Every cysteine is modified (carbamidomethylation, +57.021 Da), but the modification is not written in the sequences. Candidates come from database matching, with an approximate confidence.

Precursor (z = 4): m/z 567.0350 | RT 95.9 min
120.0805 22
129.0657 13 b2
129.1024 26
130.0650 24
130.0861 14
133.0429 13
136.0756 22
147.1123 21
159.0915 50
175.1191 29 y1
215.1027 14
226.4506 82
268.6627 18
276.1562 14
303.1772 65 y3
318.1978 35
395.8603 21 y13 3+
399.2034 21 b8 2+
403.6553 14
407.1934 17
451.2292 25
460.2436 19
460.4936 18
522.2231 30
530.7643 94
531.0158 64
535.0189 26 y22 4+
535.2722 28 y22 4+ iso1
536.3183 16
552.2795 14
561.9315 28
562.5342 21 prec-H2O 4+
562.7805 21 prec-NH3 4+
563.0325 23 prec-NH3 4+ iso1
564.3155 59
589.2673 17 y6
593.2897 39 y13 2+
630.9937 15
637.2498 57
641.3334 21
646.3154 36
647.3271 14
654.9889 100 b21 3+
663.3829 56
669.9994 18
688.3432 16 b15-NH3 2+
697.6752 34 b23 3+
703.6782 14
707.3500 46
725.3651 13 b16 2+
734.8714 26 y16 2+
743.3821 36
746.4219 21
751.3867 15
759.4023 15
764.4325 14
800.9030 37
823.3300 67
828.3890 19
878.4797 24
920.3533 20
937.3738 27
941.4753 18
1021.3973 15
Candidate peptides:
* GAP[+15.9949]GERGRP[+15.9949]GLP[+15.9949]GAAGARGNDGAR [35%]

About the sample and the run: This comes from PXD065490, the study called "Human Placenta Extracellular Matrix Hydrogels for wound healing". The material is from Homo sapiens. Conditions of this sample: material: decellularized placental extracellular matrix. The proteins were cleaved with trypsin. The data come from Orbitrap Exploris 480.